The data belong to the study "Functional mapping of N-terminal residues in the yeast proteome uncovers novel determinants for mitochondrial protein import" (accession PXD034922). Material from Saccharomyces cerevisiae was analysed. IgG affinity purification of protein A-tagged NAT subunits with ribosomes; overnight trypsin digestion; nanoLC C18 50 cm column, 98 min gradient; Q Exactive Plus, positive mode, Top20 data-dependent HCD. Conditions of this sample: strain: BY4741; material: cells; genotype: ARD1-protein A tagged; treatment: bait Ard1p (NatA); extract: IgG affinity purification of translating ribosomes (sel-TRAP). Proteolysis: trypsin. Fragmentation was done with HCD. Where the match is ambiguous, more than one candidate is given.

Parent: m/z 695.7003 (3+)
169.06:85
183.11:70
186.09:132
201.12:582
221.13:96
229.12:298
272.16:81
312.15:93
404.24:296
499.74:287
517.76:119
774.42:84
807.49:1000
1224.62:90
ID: DLTFTGLIGMNDPPRPNVK
Reliability: possible
Not ruled out: nothing close
Measured neutral mass: 2084.079 Da
Fragment annotation: {"a2": 201.12, "b2": 229.12, "internal TGL": 272.16, "b3-H2O": 312.15, "y7^2": 404.24, "y7": 807.49, "y11": 1224.62}